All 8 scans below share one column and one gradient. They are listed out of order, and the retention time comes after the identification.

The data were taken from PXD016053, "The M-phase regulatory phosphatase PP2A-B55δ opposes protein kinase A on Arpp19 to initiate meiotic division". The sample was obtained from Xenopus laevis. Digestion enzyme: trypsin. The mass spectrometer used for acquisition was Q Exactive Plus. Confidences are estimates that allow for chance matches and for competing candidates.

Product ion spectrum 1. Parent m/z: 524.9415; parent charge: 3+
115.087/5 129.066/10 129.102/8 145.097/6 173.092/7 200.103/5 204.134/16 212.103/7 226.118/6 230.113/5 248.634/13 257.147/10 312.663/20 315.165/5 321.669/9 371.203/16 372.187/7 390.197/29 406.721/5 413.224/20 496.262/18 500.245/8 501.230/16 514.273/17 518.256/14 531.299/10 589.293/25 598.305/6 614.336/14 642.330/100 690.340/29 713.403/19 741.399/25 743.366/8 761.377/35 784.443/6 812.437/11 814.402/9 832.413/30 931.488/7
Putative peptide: RQGATQVAATAQGEGK
Confidence in the match: secure
Annotated peaks: int(GA) at 129.066, y1-H2O at 129.102, int(AT-CO) at 145.097, int(AT) at 173.092, int(AQ) at 200.103, y2 at 204.134, int(TQ-H2O) at 212.103, int(TQ) at 230.113, b5-H2O++ at 248.634, b6-H2O++ at 312.663, y3-H2O at 315.165, b6++ at 321.669, b7++ at 371.203, y4-H2O at 372.187, y4 at 390.197, b8++ at 406.721, b4 at 413.224, b5-H2O at 496.262, y5-H2O at 500.245, y5-NH3 at 501.230, b5 at 514.273, y5 at 518.256, y6 at 589.293, a6 at 614.336, b6 at 642.330, y7 at 690.340, a7 at 713.403, b7 at 741.399, y8-H2O at 743.366, y8 at 761.377, a8 at 784.443, b8 at 812.437, y9-H2O at 814.402, y9 at 832.413, y10 at 931.488
RT (min): 9.3

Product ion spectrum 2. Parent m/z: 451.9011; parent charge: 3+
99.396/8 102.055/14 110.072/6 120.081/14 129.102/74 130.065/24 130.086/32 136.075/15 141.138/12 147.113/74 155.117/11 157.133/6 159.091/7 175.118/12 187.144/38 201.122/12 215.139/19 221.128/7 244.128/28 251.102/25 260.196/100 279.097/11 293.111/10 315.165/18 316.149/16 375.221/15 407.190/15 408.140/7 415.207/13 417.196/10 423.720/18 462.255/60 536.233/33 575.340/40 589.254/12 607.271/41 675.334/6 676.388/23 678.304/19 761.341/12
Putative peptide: KDYEAATLSDIK
Confidence in the match: secure
Annotated peaks: immonium E at 102.055, y1-H2O at 129.102, y1-NH3 at 130.086, immonium Y at 136.075, y1 at 147.113, int(TL-CO) at 187.144, int(LS) at 201.122, int(TL) at 215.139, b2 at 244.128, int(DY-CO) at 251.102, y2 at 260.196, int(DY) at 279.097, int(YE) at 293.111, int(LSD) at 316.149, y3 at 375.221, b3 at 407.190, int(DYE) at 408.140, int(TLSD) at 417.196, y4 at 462.255, b4 at 536.233, y5 at 575.340, b5-H2O at 589.254, b5 at 607.271, y6 at 676.388, b6 at 678.304, b7-H2O at 761.341
RT (min): 37.4

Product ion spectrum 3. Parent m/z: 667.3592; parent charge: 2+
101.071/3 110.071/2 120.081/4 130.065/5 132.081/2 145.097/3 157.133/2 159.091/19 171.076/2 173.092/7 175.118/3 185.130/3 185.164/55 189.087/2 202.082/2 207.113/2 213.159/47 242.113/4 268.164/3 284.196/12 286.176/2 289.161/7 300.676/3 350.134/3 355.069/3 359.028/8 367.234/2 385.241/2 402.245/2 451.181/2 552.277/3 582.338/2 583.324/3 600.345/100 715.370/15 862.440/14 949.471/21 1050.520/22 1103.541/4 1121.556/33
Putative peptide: VLATSFDPTLGGR
Confidence in the match: secure
Annotated peaks: immonium F at 120.081, int(AT-CO) at 145.097, int(LA-CO) at 157.133, int(TS-H2O) at 171.076, int(AT) at 173.092, y1 at 175.118, int(LA) at 185.130, a2 at 185.164, int(TS) at 189.087, b2 at 213.159, int(LAT-H2O) at 268.164, b3 at 284.196, int(LAT) at 286.176, y3 at 289.161, y6++ at 300.676, int(SFD) at 350.134, b4-H2O at 367.234, b4 at 385.241, y4 at 402.245, int(TSFD) at 451.181, y11-H2O++ at 552.277, y6-H2O at 582.338, y6-NH3 at 583.324, y6 at 600.345, y7 at 715.370, y8 at 862.440, y9 at 949.471, y10 at 1050.520, y11-H2O at 1103.541, y11 at 1121.556
RT (min): 43.9

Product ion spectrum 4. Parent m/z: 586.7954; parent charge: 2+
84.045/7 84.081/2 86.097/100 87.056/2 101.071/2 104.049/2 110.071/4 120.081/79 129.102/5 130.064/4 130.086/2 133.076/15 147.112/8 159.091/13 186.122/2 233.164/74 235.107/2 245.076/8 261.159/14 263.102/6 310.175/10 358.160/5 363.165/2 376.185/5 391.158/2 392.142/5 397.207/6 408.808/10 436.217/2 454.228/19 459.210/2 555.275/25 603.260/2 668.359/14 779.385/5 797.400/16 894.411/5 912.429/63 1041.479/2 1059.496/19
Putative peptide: LFDELTGSYK
Confidence in the match: secure
Annotated peaks: immonium E-H2O at 84.045, immonium K-NH3 at 84.081, immonium L/I at 86.097, immonium F at 120.081, y1-H2O at 129.102, y1-NH3 at 130.086, y1 at 147.112, a2 at 233.164, int(FD-CO) at 235.107, int(DE) at 245.076, b2 at 261.159, int(FD) at 263.102, y2 at 310.175, int(DEL) at 358.160, b3 at 376.185, int(FDE) at 392.142, y3 at 397.207, y4-H2O at 436.217, y4 at 454.228, int(DELT) at 459.210, y5 at 555.275, y6 at 668.359, y7-H2O at 779.385, y7 at 797.400, y8-H2O at 894.411, y8 at 912.429, y9-H2O at 1041.479, y9 at 1059.496
RT (min): 44.5

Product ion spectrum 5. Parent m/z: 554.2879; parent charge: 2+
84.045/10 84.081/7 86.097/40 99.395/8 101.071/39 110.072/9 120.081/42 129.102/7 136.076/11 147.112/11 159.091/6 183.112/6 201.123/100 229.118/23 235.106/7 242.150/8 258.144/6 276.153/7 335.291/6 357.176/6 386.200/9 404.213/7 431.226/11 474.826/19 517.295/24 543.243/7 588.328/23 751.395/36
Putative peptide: DLQYALQEK
Confidence in the match: secure
Annotated peaks: immonium E-H2O at 84.045, immonium K-NH3 at 84.081, immonium L/I at 86.097, immonium Q at 101.071, y1-H2O at 129.102, immonium Y at 136.076, y1 at 147.112, a2 at 201.123, b2 at 229.118, int(YA) at 235.106, int(LQ) at 242.150, y2-H2O at 258.144, y2 at 276.153, b3 at 357.176, y3-H2O at 386.200, y3 at 404.213, y7-H2O++ at 431.226, y4 at 517.295, y5 at 588.328, y6 at 751.395
RT (min): 33.4

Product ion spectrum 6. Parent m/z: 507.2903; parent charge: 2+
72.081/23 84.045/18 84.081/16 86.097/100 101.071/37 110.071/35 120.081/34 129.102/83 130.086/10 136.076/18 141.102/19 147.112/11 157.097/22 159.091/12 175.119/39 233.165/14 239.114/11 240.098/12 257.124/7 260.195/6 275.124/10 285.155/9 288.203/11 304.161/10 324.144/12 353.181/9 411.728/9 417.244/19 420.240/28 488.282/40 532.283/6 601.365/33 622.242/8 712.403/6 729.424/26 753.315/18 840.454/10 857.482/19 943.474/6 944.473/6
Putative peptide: GVQQLALER
Confidence in the match: secure
Annotated peaks: immonium V at 72.081, immonium E-H2O at 84.045, immonium L/I at 86.097, immonium Q at 101.071, a2 at 129.102, b2 at 157.097, y1 at 175.119, int(QQ) at 257.124, b3 at 285.155, y2 at 304.161, y3 at 417.244, y7-H2O++ at 420.240, y4 at 488.282, y5 at 601.365, y6-NH3 at 712.403, y6 at 729.424, y7-NH3 at 840.454, y7 at 857.482
RT (min): 38.3

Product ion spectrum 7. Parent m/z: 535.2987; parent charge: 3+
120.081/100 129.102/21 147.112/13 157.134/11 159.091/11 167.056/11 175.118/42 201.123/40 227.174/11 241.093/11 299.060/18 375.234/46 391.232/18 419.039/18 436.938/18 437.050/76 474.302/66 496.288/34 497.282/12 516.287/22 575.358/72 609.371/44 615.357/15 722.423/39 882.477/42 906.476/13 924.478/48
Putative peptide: KPGVNIASDFTVSLR
Confidence in the match: secure
Annotated peaks: immonium F at 120.081, y1 at 175.118, int(TV) at 201.123, y3 at 375.234, y4 at 474.302, b5 at 496.288, y5 at 575.358, b6 at 609.371, y6 at 722.423, b9 at 882.477, y8-H2O at 906.476, y8 at 924.478
RT (min): 45.5

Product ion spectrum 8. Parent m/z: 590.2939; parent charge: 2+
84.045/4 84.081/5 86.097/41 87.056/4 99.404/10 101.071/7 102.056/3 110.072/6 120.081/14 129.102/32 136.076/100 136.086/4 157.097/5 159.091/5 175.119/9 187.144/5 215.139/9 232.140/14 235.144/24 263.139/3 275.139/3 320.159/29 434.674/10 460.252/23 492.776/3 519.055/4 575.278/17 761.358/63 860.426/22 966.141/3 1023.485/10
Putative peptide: GVYVWDVEGR
Confidence in the match: secure
Annotated peaks: immonium E-H2O at 84.045, immonium E at 102.056, a2 at 129.102, immonium Y at 136.076, b2 at 157.097, immonium W at 159.091, y1 at 175.119, y2 at 232.140, int(VY-CO) at 235.144, int(VY) at 263.139, b3 at 320.159, y4 at 460.252, y5 at 575.278, y6 at 761.358, y7 at 860.426, y8 at 1023.485
RT (min): 51.8